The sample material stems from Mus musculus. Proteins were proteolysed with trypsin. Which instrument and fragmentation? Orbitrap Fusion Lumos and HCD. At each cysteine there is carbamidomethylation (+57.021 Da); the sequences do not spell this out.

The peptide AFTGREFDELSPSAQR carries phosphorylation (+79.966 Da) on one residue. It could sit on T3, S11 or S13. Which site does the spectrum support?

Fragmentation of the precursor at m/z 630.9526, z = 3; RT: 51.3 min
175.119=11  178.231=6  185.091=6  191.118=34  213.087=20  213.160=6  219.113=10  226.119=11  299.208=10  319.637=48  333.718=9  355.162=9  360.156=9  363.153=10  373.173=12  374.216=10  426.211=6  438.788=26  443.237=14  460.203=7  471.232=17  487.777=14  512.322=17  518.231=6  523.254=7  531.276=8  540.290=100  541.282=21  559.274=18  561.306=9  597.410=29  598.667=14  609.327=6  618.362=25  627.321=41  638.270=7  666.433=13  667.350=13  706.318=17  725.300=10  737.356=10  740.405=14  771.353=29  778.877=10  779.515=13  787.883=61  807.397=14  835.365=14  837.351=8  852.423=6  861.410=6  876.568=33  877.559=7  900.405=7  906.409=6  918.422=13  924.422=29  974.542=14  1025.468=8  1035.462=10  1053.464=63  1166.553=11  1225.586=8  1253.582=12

The position is S13, as in AFTGREFDELSPS[+79.9663]AQR. Ion(s) y5++ at 319.637, y5 at 638.270 and b11 at 1253.582: match for S13, no match for S11. The site that agrees with y5++ at 319.637, b8 at 924.422 and b9 at 1053.464 is S13 and not T3.

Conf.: 0.99
Peaks accounted for:
175.119 y1
185.091 int SP
191.118 a2
219.113 b2
319.637 y5++
363.153 y6++
374.216 y3
443.237 y4-H3PO4
518.231 b9-H2O++
540.290 y5-H3PO4
627.321 y6-H3PO4
638.270 y5
725.300 y6
737.356 y13-H3PO4++
740.405 y7-H3PO4
787.883 y14-H3PO4++
861.410 y15-H3PO4++
906.409 b8-H2O
924.422 b8
1025.468 a9
1035.462 b9-H2O
1053.464 b9
1166.553 b10
1225.586 a11
1253.582 b11